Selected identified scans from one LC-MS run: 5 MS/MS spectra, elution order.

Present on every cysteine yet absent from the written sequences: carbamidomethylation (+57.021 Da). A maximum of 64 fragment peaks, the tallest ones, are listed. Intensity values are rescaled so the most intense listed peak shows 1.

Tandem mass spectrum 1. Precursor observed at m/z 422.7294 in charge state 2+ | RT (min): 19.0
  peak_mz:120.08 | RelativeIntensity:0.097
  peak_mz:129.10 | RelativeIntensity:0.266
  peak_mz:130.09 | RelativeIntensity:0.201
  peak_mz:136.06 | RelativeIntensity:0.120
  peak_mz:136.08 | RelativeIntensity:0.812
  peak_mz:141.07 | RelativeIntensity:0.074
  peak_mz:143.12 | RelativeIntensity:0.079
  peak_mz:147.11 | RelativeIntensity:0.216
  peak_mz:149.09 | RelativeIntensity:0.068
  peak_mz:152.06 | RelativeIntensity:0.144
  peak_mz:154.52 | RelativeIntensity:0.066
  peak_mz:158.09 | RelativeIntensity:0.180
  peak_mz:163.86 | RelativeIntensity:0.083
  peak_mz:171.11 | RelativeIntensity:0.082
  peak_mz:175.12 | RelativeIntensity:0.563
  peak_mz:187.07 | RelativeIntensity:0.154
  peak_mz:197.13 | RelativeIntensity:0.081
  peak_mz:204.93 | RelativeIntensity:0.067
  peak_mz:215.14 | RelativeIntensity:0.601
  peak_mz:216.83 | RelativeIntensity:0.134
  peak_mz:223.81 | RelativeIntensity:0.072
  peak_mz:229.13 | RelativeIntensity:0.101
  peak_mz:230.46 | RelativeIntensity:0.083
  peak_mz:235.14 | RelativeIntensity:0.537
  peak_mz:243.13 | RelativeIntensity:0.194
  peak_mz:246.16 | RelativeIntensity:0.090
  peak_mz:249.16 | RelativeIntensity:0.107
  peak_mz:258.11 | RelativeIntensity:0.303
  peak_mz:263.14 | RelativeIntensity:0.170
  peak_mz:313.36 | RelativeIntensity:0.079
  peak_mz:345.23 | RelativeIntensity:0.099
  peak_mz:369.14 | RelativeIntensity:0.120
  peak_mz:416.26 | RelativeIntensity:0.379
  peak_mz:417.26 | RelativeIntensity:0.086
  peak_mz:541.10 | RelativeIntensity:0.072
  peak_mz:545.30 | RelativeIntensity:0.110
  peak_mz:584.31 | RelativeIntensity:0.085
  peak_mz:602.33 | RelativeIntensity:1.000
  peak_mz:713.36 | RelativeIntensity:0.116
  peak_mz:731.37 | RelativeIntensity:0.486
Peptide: IEGEAVAR
How sure: 0.99
Modifications: none | Calculated mass: 843.4450 Da | Precursor error: -0.9 ppm | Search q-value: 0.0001 | Precursor neutral mass: 843.444 Da | Order not fixed by the main ion series: none
Fragment assignments:
  peak_mz:120.08 | RelativeIntensity:0.097 | assignment:?
  peak_mz:129.10 | RelativeIntensity:0.266 | assignment:?
  peak_mz:130.09 | RelativeIntensity:0.201 | assignment:?
  peak_mz:136.06 | RelativeIntensity:0.120 | assignment:?
  peak_mz:136.08 | RelativeIntensity:0.812 | assignment:?
  peak_mz:141.07 | RelativeIntensity:0.074 | assignment:?
  peak_mz:143.12 | RelativeIntensity:0.079 | assignment:internal AV-CO
  peak_mz:147.11 | RelativeIntensity:0.216 | assignment:?
  peak_mz:149.09 | RelativeIntensity:0.068 | assignment:?
  peak_mz:152.06 | RelativeIntensity:0.144 | assignment:?
  peak_mz:154.52 | RelativeIntensity:0.066 | assignment:?
  peak_mz:158.09 | RelativeIntensity:0.180 | assignment:y1-NH3
  peak_mz:163.86 | RelativeIntensity:0.083 | assignment:?
  peak_mz:171.11 | RelativeIntensity:0.082 | assignment:internal AV
  peak_mz:175.12 | RelativeIntensity:0.563 | assignment:y1
  peak_mz:187.07 | RelativeIntensity:0.154 | assignment:internal EG
  peak_mz:197.13 | RelativeIntensity:0.081 | assignment:?
  peak_mz:204.93 | RelativeIntensity:0.067 | assignment:?
  peak_mz:215.14 | RelativeIntensity:0.601 | assignment:a2
  peak_mz:216.83 | RelativeIntensity:0.134 | assignment:?
  peak_mz:223.81 | RelativeIntensity:0.072 | assignment:?
  peak_mz:229.13 | RelativeIntensity:0.101 | assignment:y2-NH3
  peak_mz:230.46 | RelativeIntensity:0.083 | assignment:?
  peak_mz:235.14 | RelativeIntensity:0.537 | assignment:?
  peak_mz:243.13 | RelativeIntensity:0.194 | assignment:b2
  peak_mz:246.16 | RelativeIntensity:0.090 | assignment:y2
  peak_mz:249.16 | RelativeIntensity:0.107 | assignment:?
  peak_mz:258.11 | RelativeIntensity:0.303 | assignment:internal GEA
  peak_mz:263.14 | RelativeIntensity:0.170 | assignment:?
  peak_mz:313.36 | RelativeIntensity:0.079 | assignment:?
  peak_mz:345.23 | RelativeIntensity:0.099 | assignment:y3
  peak_mz:369.14 | RelativeIntensity:0.120 | assignment:?
  peak_mz:416.26 | RelativeIntensity:0.379 | assignment:y4
  peak_mz:417.26 | RelativeIntensity:0.086 | assignment:?
  peak_mz:541.10 | RelativeIntensity:0.072 | assignment:?
  peak_mz:545.30 | RelativeIntensity:0.110 | assignment:y5
  peak_mz:584.31 | RelativeIntensity:0.085 | assignment:y6-H2O
  peak_mz:602.33 | RelativeIntensity:1.000 | assignment:y6
  peak_mz:713.36 | RelativeIntensity:0.116 | assignment:y7-H2O
  peak_mz:731.37 | RelativeIntensity:0.486 | assignment:y7

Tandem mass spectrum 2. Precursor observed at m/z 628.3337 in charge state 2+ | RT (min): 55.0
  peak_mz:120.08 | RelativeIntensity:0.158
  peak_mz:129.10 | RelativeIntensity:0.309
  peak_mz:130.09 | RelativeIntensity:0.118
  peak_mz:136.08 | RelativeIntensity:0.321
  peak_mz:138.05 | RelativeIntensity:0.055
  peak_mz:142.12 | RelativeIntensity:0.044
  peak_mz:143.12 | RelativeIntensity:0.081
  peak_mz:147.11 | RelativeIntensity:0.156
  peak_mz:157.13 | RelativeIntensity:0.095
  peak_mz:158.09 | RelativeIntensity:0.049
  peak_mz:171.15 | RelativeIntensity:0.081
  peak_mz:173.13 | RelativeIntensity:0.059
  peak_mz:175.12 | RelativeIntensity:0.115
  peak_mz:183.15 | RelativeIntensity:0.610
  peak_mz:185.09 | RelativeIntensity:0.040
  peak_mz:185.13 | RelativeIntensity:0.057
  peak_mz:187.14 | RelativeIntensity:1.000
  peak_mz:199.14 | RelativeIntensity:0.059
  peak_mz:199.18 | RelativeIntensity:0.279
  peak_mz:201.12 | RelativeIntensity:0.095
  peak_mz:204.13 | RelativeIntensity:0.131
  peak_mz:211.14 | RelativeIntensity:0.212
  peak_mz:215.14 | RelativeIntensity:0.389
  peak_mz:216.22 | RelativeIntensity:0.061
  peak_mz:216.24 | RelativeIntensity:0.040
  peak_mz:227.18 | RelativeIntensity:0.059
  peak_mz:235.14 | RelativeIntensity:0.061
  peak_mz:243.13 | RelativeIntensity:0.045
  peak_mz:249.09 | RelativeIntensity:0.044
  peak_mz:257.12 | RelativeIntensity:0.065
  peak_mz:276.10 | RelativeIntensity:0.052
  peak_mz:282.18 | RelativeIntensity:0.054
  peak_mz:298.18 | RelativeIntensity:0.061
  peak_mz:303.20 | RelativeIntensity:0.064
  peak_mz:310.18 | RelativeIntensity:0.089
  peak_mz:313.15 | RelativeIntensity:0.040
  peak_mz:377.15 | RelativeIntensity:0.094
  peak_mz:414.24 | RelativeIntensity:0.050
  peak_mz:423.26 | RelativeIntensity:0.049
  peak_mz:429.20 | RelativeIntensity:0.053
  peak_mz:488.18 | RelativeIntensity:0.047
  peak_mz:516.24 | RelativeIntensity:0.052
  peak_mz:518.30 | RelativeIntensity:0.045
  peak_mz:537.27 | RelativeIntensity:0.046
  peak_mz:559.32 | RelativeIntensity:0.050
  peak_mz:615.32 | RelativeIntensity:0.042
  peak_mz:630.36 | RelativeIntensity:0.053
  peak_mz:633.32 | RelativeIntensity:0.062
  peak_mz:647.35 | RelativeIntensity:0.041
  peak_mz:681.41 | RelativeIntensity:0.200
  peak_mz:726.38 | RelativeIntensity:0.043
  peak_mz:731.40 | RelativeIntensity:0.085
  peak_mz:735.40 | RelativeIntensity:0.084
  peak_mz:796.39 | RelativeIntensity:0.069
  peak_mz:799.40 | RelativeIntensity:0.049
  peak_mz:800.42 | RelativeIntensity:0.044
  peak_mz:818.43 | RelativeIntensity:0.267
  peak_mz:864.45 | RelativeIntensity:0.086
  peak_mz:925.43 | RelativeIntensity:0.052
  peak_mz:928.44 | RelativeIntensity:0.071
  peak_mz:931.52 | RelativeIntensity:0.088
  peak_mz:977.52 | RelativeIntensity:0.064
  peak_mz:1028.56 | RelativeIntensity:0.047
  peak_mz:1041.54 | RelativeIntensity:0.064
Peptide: TLIETM(ox)QIYK
How sure: 0.99
Modifications: oxidation on M6 | Calculated mass: 1254.6530 Da | Precursor error: -0.1 ppm | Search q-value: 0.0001 | Precursor neutral mass: 1254.653 Da | Order not fixed by the main ion series: T1-L2, T5-Q7
Fragment assignments:
  peak_mz:120.08 | RelativeIntensity:0.158 | assignment:?
  peak_mz:129.10 | RelativeIntensity:0.309 | assignment:y1-H2O
  peak_mz:130.09 | RelativeIntensity:0.118 | assignment:y1-NH3
  peak_mz:136.08 | RelativeIntensity:0.321 | assignment:imm(Y)
  peak_mz:138.05 | RelativeIntensity:0.055 | assignment:?
  peak_mz:142.12 | RelativeIntensity:0.044 | assignment:?
  peak_mz:143.12 | RelativeIntensity:0.081 | assignment:?
  peak_mz:147.11 | RelativeIntensity:0.156 | assignment:y1
  peak_mz:157.13 | RelativeIntensity:0.095 | assignment:?
  peak_mz:158.09 | RelativeIntensity:0.049 | assignment:?
  peak_mz:171.15 | RelativeIntensity:0.081 | assignment:?
  peak_mz:173.13 | RelativeIntensity:0.059 | assignment:?
  peak_mz:175.12 | RelativeIntensity:0.115 | assignment:?
  peak_mz:183.15 | RelativeIntensity:0.610 | assignment:?
  peak_mz:185.09 | RelativeIntensity:0.040 | assignment:?
  peak_mz:185.13 | RelativeIntensity:0.057 | assignment:?
  peak_mz:187.14 | RelativeIntensity:1.000 | assignment:a2
  peak_mz:199.14 | RelativeIntensity:0.059 | assignment:?
  peak_mz:199.18 | RelativeIntensity:0.279 | assignment:?
  peak_mz:201.12 | RelativeIntensity:0.095 | assignment:?
  peak_mz:204.13 | RelativeIntensity:0.131 | assignment:?
  peak_mz:211.14 | RelativeIntensity:0.212 | assignment:?
  peak_mz:215.14 | RelativeIntensity:0.389 | assignment:b2
  peak_mz:216.22 | RelativeIntensity:0.061 | assignment:?
  peak_mz:216.24 | RelativeIntensity:0.040 | assignment:?
  peak_mz:227.18 | RelativeIntensity:0.059 | assignment:?
  peak_mz:235.14 | RelativeIntensity:0.061 | assignment:?
  peak_mz:243.13 | RelativeIntensity:0.045 | assignment:?
  peak_mz:249.09 | RelativeIntensity:0.044 | assignment:?
  peak_mz:257.12 | RelativeIntensity:0.065 | assignment:?
  peak_mz:276.10 | RelativeIntensity:0.052 | assignment:?
  peak_mz:282.18 | RelativeIntensity:0.054 | assignment:?
  peak_mz:298.18 | RelativeIntensity:0.061 | assignment:?
  peak_mz:303.20 | RelativeIntensity:0.064 | assignment:?
  peak_mz:310.18 | RelativeIntensity:0.089 | assignment:y2
  peak_mz:313.15 | RelativeIntensity:0.040 | assignment:?
  peak_mz:377.15 | RelativeIntensity:0.094 | assignment:internal TM(ox)Q
  peak_mz:414.24 | RelativeIntensity:0.050 | assignment:?
  peak_mz:423.26 | RelativeIntensity:0.049 | assignment:y3
  peak_mz:429.20 | RelativeIntensity:0.053 | assignment:?
  peak_mz:488.18 | RelativeIntensity:0.047 | assignment:?
  peak_mz:516.24 | RelativeIntensity:0.052 | assignment:?
  peak_mz:518.30 | RelativeIntensity:0.045 | assignment:?
  peak_mz:537.27 | RelativeIntensity:0.046 | assignment:?
  peak_mz:559.32 | RelativeIntensity:0.050 | assignment:?
  peak_mz:615.32 | RelativeIntensity:0.042 | assignment:?
  peak_mz:630.36 | RelativeIntensity:0.053 | assignment:?
  peak_mz:633.32 | RelativeIntensity:0.062 | assignment:?
  peak_mz:647.35 | RelativeIntensity:0.041 | assignment:?
  peak_mz:681.41 | RelativeIntensity:0.200 | assignment:?
  peak_mz:726.38 | RelativeIntensity:0.043 | assignment:?
  peak_mz:731.40 | RelativeIntensity:0.085 | assignment:?
  peak_mz:735.40 | RelativeIntensity:0.084 | assignment:?
  peak_mz:796.39 | RelativeIntensity:0.069 | assignment:?
  peak_mz:799.40 | RelativeIntensity:0.049 | assignment:y6
  peak_mz:800.42 | RelativeIntensity:0.044 | assignment:?
  peak_mz:818.43 | RelativeIntensity:0.267 | assignment:?
  peak_mz:864.45 | RelativeIntensity:0.086 | assignment:y7-CH4SO
  peak_mz:925.43 | RelativeIntensity:0.052 | assignment:?
  peak_mz:928.44 | RelativeIntensity:0.071 | assignment:y7
  peak_mz:931.52 | RelativeIntensity:0.088 | assignment:?
  peak_mz:977.52 | RelativeIntensity:0.064 | assignment:?
  peak_mz:1028.56 | RelativeIntensity:0.047 | assignment:?
  peak_mz:1041.54 | RelativeIntensity:0.064 | assignment:y8
Probable co-eluting peptide: LIPLSTAQQVGK, charge 2, m/z 627.87; its peaks: 204.13 y2 | 227.18 b2 | 303.20 y3 | 559.32 y5 | 630.36 y6 | 731.40 y7 | 818.43 y8 | 931.52 y9

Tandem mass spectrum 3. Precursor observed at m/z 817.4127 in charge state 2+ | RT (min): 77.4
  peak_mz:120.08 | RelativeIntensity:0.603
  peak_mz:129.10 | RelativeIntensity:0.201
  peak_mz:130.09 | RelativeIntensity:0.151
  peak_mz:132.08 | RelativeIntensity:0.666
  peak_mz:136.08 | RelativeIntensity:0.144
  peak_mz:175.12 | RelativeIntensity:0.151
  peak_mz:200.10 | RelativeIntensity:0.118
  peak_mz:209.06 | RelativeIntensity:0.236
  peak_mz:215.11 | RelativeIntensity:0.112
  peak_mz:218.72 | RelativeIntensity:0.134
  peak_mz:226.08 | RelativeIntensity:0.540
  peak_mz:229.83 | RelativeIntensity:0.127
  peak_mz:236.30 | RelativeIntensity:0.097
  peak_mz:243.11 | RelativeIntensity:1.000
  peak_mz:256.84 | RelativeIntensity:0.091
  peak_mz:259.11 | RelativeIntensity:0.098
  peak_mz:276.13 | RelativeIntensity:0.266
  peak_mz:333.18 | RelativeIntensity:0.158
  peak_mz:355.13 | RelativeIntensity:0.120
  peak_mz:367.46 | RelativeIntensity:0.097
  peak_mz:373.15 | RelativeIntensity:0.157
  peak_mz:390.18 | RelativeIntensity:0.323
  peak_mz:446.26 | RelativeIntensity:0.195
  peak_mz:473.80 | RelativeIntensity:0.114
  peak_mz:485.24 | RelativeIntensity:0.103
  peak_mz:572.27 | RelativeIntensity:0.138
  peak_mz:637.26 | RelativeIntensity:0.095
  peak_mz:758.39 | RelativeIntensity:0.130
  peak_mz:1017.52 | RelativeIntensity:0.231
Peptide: NQFQVSINQELGEK
How sure: 0.90
Modifications: none | Calculated mass: 1632.8107 Da | Precursor error: +0.1 ppm | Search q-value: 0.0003 | Precursor neutral mass: 1632.811 Da | Order not fixed by the main ion series: N1-Q2, Q4-V5, S6-E10, G12-K14
Fragment assignments:
  peak_mz:120.08 | RelativeIntensity:0.603 | assignment:imm(F)
  peak_mz:129.10 | RelativeIntensity:0.201 | assignment:y1-H2O
  peak_mz:130.09 | RelativeIntensity:0.151 | assignment:y1-NH3
  peak_mz:132.08 | RelativeIntensity:0.666 | assignment:?
  peak_mz:136.08 | RelativeIntensity:0.144 | assignment:?
  peak_mz:175.12 | RelativeIntensity:0.151 | assignment:?
  peak_mz:200.10 | RelativeIntensity:0.118 | assignment:?
  peak_mz:209.06 | RelativeIntensity:0.236 | assignment:?
  peak_mz:215.11 | RelativeIntensity:0.112 | assignment:a2
  peak_mz:218.72 | RelativeIntensity:0.134 | assignment:?
  peak_mz:226.08 | RelativeIntensity:0.540 | assignment:b2-NH3
  peak_mz:229.83 | RelativeIntensity:0.127 | assignment:?
  peak_mz:236.30 | RelativeIntensity:0.097 | assignment:?
  peak_mz:243.11 | RelativeIntensity:1.000 | assignment:b2
  peak_mz:256.84 | RelativeIntensity:0.091 | assignment:?
  peak_mz:259.11 | RelativeIntensity:0.098 | assignment:?
  peak_mz:276.13 | RelativeIntensity:0.266 | assignment:internal QF
  peak_mz:333.18 | RelativeIntensity:0.158 | assignment:y3
  peak_mz:355.13 | RelativeIntensity:0.120 | assignment:?
  peak_mz:367.46 | RelativeIntensity:0.097 | assignment:?
  peak_mz:373.15 | RelativeIntensity:0.157 | assignment:b3-NH3
  peak_mz:390.18 | RelativeIntensity:0.323 | assignment:b3
  peak_mz:446.26 | RelativeIntensity:0.195 | assignment:y4
  peak_mz:473.80 | RelativeIntensity:0.114 | assignment:?
  peak_mz:485.24 | RelativeIntensity:0.103 | assignment:internal INQE
  peak_mz:572.27 | RelativeIntensity:0.138 | assignment:?
  peak_mz:637.26 | RelativeIntensity:0.095 | assignment:?
  peak_mz:758.39 | RelativeIntensity:0.130 | assignment:?
  peak_mz:1017.52 | RelativeIntensity:0.231 | assignment:y9

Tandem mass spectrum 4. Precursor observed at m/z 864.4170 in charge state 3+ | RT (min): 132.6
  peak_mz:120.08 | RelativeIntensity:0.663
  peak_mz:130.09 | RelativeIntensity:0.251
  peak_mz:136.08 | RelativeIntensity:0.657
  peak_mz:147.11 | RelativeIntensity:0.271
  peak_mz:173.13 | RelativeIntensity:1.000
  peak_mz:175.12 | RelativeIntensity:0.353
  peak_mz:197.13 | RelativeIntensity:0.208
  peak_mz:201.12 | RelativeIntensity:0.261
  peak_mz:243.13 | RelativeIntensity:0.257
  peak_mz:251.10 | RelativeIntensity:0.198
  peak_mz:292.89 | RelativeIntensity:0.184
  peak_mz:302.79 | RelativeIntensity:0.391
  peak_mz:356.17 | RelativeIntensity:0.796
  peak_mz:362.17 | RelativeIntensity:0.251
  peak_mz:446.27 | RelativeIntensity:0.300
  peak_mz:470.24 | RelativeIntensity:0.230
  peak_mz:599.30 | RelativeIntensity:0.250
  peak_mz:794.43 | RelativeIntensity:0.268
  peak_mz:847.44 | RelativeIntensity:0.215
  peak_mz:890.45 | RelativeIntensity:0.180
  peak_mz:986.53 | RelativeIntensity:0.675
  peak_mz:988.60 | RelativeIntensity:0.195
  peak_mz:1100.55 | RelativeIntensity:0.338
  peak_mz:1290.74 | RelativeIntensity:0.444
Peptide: FAHIPVELGM(ox)CYGNPSLNEGLTR
How sure: 0.90
Modifications: oxidation on M10 | Calculated mass: 2590.2308 Da | Precursor error: -0.6 ppm | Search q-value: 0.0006 | Precursor neutral mass: 2590.229 Da | Order not fixed by the main ion series: F1-H3, I4-E7, L8-G13, P15-E19, G20-T22
Fragment assignments:
  peak_mz:120.08 | RelativeIntensity:0.663 | assignment:imm(F)
  peak_mz:130.09 | RelativeIntensity:0.251 | assignment:?
  peak_mz:136.08 | RelativeIntensity:0.657 | assignment:imm(Y)
  peak_mz:147.11 | RelativeIntensity:0.271 | assignment:?
  peak_mz:173.13 | RelativeIntensity:1.000 | assignment:internal SL-CO
  peak_mz:175.12 | RelativeIntensity:0.353 | assignment:y1
  peak_mz:197.13 | RelativeIntensity:0.208 | assignment:internal PV
  peak_mz:201.12 | RelativeIntensity:0.261 | assignment:internal SL
  peak_mz:243.13 | RelativeIntensity:0.257 | assignment:internal EL
  peak_mz:251.10 | RelativeIntensity:0.198 | assignment:?
  peak_mz:292.89 | RelativeIntensity:0.184 | assignment:?
  peak_mz:302.79 | RelativeIntensity:0.391 | assignment:?
  peak_mz:356.17 | RelativeIntensity:0.796 | assignment:b3
  peak_mz:362.17 | RelativeIntensity:0.251 | assignment:?
  peak_mz:446.27 | RelativeIntensity:0.300 | assignment:y4
  peak_mz:470.24 | RelativeIntensity:0.230 | assignment:?
  peak_mz:599.30 | RelativeIntensity:0.250 | assignment:?
  peak_mz:794.43 | RelativeIntensity:0.268 | assignment:b7
  peak_mz:847.44 | RelativeIntensity:0.215 | assignment:?
  peak_mz:890.45 | RelativeIntensity:0.180 | assignment:?
  peak_mz:986.53 | RelativeIntensity:0.675 | assignment:y9
  peak_mz:988.60 | RelativeIntensity:0.195 | assignment:?
  peak_mz:1100.55 | RelativeIntensity:0.338 | assignment:y10
  peak_mz:1290.74 | RelativeIntensity:0.444 | assignment:?

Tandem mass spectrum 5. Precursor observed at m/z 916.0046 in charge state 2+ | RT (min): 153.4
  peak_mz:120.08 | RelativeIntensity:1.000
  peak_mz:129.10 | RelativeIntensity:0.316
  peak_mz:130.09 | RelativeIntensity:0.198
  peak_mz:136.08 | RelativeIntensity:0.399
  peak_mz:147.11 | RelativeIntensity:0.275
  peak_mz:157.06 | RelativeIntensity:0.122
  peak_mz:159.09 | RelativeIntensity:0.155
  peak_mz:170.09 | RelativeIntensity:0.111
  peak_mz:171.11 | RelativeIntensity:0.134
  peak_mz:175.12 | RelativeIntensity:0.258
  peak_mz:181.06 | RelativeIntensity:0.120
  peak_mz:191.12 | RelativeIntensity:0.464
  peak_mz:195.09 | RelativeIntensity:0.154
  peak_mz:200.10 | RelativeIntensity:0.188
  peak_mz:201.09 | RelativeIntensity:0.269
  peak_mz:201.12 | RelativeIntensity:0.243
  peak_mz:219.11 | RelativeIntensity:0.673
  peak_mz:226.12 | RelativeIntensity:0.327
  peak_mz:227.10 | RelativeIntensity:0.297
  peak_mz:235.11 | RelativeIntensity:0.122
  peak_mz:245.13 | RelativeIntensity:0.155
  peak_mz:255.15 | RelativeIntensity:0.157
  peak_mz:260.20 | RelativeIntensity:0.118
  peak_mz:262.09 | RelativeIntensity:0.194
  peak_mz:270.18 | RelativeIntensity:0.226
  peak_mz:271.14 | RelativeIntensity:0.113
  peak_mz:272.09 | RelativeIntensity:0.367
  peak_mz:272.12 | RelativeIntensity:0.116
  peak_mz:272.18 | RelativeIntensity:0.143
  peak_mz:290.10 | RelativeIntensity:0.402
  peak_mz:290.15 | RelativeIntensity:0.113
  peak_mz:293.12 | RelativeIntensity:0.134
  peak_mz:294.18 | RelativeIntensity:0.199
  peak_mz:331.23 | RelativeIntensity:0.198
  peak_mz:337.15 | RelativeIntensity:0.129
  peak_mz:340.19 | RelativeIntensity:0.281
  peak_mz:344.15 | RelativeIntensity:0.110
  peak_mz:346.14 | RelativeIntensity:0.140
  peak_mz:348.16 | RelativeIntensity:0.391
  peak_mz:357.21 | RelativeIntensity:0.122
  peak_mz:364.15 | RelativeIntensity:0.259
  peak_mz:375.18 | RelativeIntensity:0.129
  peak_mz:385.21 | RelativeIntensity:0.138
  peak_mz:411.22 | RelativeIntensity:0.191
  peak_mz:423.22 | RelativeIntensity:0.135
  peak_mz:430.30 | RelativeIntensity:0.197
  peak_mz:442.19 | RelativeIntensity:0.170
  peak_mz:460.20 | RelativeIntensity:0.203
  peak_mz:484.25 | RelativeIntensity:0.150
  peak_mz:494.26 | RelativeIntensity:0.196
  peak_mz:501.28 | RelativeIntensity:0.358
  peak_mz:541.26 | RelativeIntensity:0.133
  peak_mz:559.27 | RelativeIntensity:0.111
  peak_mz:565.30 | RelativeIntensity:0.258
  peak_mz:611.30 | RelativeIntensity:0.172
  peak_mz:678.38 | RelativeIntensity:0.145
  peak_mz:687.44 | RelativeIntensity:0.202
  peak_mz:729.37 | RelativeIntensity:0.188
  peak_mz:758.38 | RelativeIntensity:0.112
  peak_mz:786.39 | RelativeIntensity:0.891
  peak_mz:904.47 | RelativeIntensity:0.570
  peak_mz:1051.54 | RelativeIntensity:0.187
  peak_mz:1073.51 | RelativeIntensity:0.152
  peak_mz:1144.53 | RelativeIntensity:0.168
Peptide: SSDIGVLMQNVGTVVAIK
How sure: 0.90
Modifications: none | Calculated mass: 1829.9921 Da | Precursor error: +1.4 ppm | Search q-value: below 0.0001 | Precursor neutral mass: 1829.995 Da | Order not fixed by the main ion series: S1-D3, I4-G5, L7-V11, G12-V14
Fragment assignments:
  peak_mz:120.08 | RelativeIntensity:1.000 | assignment:?
  peak_mz:129.10 | RelativeIntensity:0.316 | assignment:y1-H2O
  peak_mz:130.09 | RelativeIntensity:0.198 | assignment:y1-NH3
  peak_mz:136.08 | RelativeIntensity:0.399 | assignment:?
  peak_mz:147.11 | RelativeIntensity:0.275 | assignment:y1
  peak_mz:157.06 | RelativeIntensity:0.122 | assignment:b2-H2O
  peak_mz:159.09 | RelativeIntensity:0.155 | assignment:?
  peak_mz:170.09 | RelativeIntensity:0.111 | assignment:?
  peak_mz:171.11 | RelativeIntensity:0.134 | assignment:?
  peak_mz:175.12 | RelativeIntensity:0.258 | assignment:?
  peak_mz:181.06 | RelativeIntensity:0.120 | assignment:?
  peak_mz:191.12 | RelativeIntensity:0.464 | assignment:?
  peak_mz:195.09 | RelativeIntensity:0.154 | assignment:?
  peak_mz:200.10 | RelativeIntensity:0.188 | assignment:?
  peak_mz:201.09 | RelativeIntensity:0.269 | assignment:?
  peak_mz:201.12 | RelativeIntensity:0.243 | assignment:?
  peak_mz:219.11 | RelativeIntensity:0.673 | assignment:?
  peak_mz:226.12 | RelativeIntensity:0.327 | assignment:?
  peak_mz:227.10 | RelativeIntensity:0.297 | assignment:?
  peak_mz:235.11 | RelativeIntensity:0.122 | assignment:?
  peak_mz:245.13 | RelativeIntensity:0.155 | assignment:?
  peak_mz:255.15 | RelativeIntensity:0.157 | assignment:?
  peak_mz:260.20 | RelativeIntensity:0.118 | assignment:y2
  peak_mz:262.09 | RelativeIntensity:0.194 | assignment:?
  peak_mz:270.18 | RelativeIntensity:0.226 | assignment:?
  peak_mz:271.14 | RelativeIntensity:0.113 | assignment:?
  peak_mz:272.09 | RelativeIntensity:0.367 | assignment:b3-H2O
  peak_mz:272.12 | RelativeIntensity:0.116 | assignment:?
  peak_mz:272.18 | RelativeIntensity:0.143 | assignment:?
  peak_mz:290.10 | RelativeIntensity:0.402 | assignment:b3
  peak_mz:290.15 | RelativeIntensity:0.113 | assignment:?
  peak_mz:293.12 | RelativeIntensity:0.134 | assignment:?
  peak_mz:294.18 | RelativeIntensity:0.199 | assignment:?
  peak_mz:331.23 | RelativeIntensity:0.198 | assignment:y3
  peak_mz:337.15 | RelativeIntensity:0.129 | assignment:?
  peak_mz:340.19 | RelativeIntensity:0.281 | assignment:?
  peak_mz:344.15 | RelativeIntensity:0.110 | assignment:?
  peak_mz:346.14 | RelativeIntensity:0.140 | assignment:?
  peak_mz:348.16 | RelativeIntensity:0.391 | assignment:?
  peak_mz:357.21 | RelativeIntensity:0.122 | assignment:?
  peak_mz:364.15 | RelativeIntensity:0.259 | assignment:?
  peak_mz:375.18 | RelativeIntensity:0.129 | assignment:?
  peak_mz:385.21 | RelativeIntensity:0.138 | assignment:?
  peak_mz:411.22 | RelativeIntensity:0.191 | assignment:?
  peak_mz:423.22 | RelativeIntensity:0.135 | assignment:?
  peak_mz:430.30 | RelativeIntensity:0.197 | assignment:y4
  peak_mz:442.19 | RelativeIntensity:0.170 | assignment:b5-H2O
  peak_mz:460.20 | RelativeIntensity:0.203 | assignment:b5
  peak_mz:484.25 | RelativeIntensity:0.150 | assignment:?
  peak_mz:494.26 | RelativeIntensity:0.196 | assignment:?
  peak_mz:501.28 | RelativeIntensity:0.358 | assignment:?
  peak_mz:541.26 | RelativeIntensity:0.133 | assignment:b6-H2O
  peak_mz:559.27 | RelativeIntensity:0.111 | assignment:b6
  peak_mz:565.30 | RelativeIntensity:0.258 | assignment:?
  peak_mz:611.30 | RelativeIntensity:0.172 | assignment:?
  peak_mz:678.38 | RelativeIntensity:0.145 | assignment:?
  peak_mz:687.44 | RelativeIntensity:0.202 | assignment:y7
  peak_mz:729.37 | RelativeIntensity:0.188 | assignment:?
  peak_mz:758.38 | RelativeIntensity:0.112 | assignment:?
  peak_mz:786.39 | RelativeIntensity:0.891 | assignment:?
  peak_mz:904.47 | RelativeIntensity:0.570 | assignment:?
  peak_mz:1051.54 | RelativeIntensity:0.187 | assignment:?
  peak_mz:1073.51 | RelativeIntensity:0.152 | assignment:?
  peak_mz:1144.53 | RelativeIntensity:0.168 | assignment:?
Probable co-eluting peptide: FAEYAAQFPELAAEFK, charge 2, m/z 916.45; its peaks: 219.11 b2 | 294.18 y2 | 348.16 b3 | 423.22 y3 | 494.26 y4 | 565.30 y5 | 678.38 y6 | 904.47 y8 | 1051.54 y9

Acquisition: The study covers Candida albicans and Proteus mirabilis HI4320. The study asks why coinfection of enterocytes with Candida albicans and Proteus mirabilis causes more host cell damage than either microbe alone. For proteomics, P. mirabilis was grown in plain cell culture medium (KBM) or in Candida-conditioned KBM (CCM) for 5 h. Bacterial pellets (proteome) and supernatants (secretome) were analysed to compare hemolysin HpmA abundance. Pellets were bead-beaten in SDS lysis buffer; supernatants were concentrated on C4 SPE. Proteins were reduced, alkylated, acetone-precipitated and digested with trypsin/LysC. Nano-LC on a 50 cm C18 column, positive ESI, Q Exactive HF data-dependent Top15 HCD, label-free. The sample: strain: HI4320; medium: KBM cell culture medium; treatment: none (unconditioned medium); time: 5 h. Cleaved with trypsin. The peptides were measured on Q Exactive HF.